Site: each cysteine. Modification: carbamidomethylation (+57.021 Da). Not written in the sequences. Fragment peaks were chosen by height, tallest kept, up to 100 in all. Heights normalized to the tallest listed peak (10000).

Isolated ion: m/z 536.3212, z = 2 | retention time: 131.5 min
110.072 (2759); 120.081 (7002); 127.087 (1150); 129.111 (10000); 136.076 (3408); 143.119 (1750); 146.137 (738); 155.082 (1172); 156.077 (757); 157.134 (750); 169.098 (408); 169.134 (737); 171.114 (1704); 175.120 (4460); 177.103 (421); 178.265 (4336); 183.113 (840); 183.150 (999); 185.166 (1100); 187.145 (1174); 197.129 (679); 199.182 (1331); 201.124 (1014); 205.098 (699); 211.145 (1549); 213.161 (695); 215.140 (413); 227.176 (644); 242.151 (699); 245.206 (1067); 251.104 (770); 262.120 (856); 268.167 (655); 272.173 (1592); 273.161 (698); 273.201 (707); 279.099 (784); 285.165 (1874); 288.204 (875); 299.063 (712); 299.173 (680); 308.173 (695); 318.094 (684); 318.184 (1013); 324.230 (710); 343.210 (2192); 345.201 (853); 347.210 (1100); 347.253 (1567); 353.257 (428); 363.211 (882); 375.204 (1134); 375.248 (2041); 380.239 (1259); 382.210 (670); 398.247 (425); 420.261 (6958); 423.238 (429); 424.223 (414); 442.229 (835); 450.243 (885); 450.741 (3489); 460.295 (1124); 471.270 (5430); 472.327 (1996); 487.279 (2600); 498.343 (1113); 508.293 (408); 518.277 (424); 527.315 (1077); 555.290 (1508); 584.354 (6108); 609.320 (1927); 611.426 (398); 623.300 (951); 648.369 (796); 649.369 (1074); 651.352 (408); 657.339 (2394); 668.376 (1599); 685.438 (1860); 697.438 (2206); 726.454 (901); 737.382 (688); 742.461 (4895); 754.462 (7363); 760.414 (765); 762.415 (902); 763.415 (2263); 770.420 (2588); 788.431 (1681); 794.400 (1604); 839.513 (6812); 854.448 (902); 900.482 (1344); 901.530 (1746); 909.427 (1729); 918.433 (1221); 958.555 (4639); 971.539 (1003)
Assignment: LGFGLIQAPR, probability 0.99
Modifications: none
Matched intensity: 30%
From protein: HTH-type transcriptional regulator TtuA (RHE_PF00145, Q2JZF0)
Residues: 237-246
Protein's organism: Rhizobium etli
Stretches of unproven order: none
Fragment annotation:
y1: 175.120
y2: 272.173
y3: 343.210
y4: 471.270
y5: 584.354
y6: 697.438
y7: 754.462
y8: 901.530
y9: 958.555
b2: 171.114
b3: 318.184
b4: 375.204
a2: 143.119
a4: 347.210
p-H2O^2+: 527.315
int GFG: 262.120
immonium F: 120.081

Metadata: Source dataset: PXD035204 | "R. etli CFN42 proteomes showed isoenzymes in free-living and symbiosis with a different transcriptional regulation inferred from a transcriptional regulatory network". Taxon: Rhizobium etli CFN 42. Conditions of this sample: strain: CFN42; material: bacteroids from root nodules; setting: symbiosis with Phaseolus vulgaris; time: 18 days post-inoculation. The enzyme used for digestion was trypsin. Precursors were fragmented using HCD; instrument: LTQ.